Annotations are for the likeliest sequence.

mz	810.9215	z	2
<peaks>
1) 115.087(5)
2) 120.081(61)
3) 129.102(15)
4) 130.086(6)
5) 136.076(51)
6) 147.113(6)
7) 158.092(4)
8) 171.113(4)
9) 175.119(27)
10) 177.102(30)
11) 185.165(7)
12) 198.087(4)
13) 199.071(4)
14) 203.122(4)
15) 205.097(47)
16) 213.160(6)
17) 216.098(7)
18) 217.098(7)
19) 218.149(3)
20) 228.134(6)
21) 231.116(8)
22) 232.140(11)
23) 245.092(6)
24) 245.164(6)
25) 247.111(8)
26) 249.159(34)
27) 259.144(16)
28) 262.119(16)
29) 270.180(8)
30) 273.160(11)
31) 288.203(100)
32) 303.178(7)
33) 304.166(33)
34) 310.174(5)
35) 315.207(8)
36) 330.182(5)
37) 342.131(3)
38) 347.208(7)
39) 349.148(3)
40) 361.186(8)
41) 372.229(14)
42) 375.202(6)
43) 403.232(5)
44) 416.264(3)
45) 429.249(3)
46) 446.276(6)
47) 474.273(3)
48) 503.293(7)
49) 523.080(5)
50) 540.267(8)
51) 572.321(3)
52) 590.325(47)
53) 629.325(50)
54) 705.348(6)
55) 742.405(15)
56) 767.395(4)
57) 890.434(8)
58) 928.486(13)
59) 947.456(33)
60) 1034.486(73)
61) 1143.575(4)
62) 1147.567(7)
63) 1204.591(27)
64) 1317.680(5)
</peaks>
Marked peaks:
1034.486	y11
120.081	F immonium
205.097	b2
590.325	y6
947.456	y10
304.166	b3
177.102	a2
175.119	y1
1204.591	y13
232.140	y2
270.180	int(VLG)
890.434	y9
503.293	y5
1147.567	y12
303.178	y3
185.165	int(VL-CO)
213.160	int(VL)
446.276	a5
705.348	y7
1317.680	y14
171.113	int(LG)
158.092	y1-NH3
474.273	b5
416.264	y4
572.321	y6-H2O
Ranked matches:
1. GFVLGISGGQDSSLAGR - 0.99
Formula: C69H113N21O24; Calculated mass: 1619.8267 Da; Matched intensity: 49%; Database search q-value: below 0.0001; Precursor neutral mass: 1619.828 Da

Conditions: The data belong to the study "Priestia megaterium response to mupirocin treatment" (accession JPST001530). organism=Priestia megaterium NBRC 15308 = ATCC 14581. Recorded for this sample: strain: NBRC 15308 (ATCC 14581). The protease used was trypsin. The instrument in this experiment was Q Exactive.